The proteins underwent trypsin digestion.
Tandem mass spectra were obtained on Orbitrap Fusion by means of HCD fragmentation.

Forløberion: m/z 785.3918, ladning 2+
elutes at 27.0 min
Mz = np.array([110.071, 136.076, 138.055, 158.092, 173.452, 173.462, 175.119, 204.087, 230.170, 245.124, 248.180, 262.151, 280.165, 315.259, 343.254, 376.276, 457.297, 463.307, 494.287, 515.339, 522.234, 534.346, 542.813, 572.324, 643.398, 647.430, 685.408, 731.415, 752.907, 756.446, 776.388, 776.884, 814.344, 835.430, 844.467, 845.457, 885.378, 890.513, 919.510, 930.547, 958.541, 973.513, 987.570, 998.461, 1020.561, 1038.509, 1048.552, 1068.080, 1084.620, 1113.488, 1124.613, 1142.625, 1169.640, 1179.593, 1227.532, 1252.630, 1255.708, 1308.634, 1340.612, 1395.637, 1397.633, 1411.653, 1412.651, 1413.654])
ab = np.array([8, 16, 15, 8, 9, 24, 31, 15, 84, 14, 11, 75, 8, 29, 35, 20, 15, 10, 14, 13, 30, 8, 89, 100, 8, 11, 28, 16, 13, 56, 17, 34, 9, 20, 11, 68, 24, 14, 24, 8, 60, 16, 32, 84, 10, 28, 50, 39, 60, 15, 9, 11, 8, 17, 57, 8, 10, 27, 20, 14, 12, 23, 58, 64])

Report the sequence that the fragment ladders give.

Neutral mass 1568.769 Da (precursor m/z 785.3918, 2+).

y series, reading in from the C-terminus, initial value water plus a proton (19.018):
y1 175.119: +156.101 = R
y2 262.151: +87.032 = S
y4 522.234: +260.083 = a gap (could be E + M, in either order)
y6 814.344: +292.110 = a gap (could be E + Y, in either order)
y7 885.378: +71.034 = A
y8 998.461: +113.083 = L/I
y9 1113.488: +115.027 = D
y10 1227.532: +114.044 = N
Subtract the last y ion from the whole peptide (MH+): 342.24 = L/I with the terminal +229.16

Start at 1.007 (a proton) and follow the b series from the N-terminus:
b1 343.254: +342.247 = L/I with the terminal +229.16
b2 457.297: +114.043 = N
b3 572.324: +115.027 = D
b4 685.408: +113.084 = L/I
b5 756.446: +71.038 = A
b6 919.510: +163.064 = Y
b7 1048.552: +129.042 = E
b8 1179.593: +131.041 = M
b9 1308.634: +129.041 = E
Going from the last b ion to the whole peptide (MH+ minus water): 243.13 = a gap (could be R + S, in either order)

The matched peptide reads (tmt)-INDIAYEMESR and has a calculated mass of 1568.771 Da. These steps cannot tell L from I.

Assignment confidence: 99%
Peak annotations: {"572.324": "b3", "230.170": "whole tag", "998.461": "y8", "262.151": "y2", "1227.532": "y10", "756.446": "b5", "1048.552": "b7", "343.254": "b1", "776.884": "prec-NH3^2", "175.119": "y1", "522.234": "y4", "315.259": "a1", "685.408": "b4", "1308.634": "b9", "919.510": "b6", "885.378": "y7", "776.388": "prec-H2O^2", "1179.593": "b8", "136.076": "imm. Y", "1113.488": "y9", "457.297": "b2", "245.124": "y2-NH3", "1020.561": "a7", "814.344": "y6", "158.092": "y1-NH3"}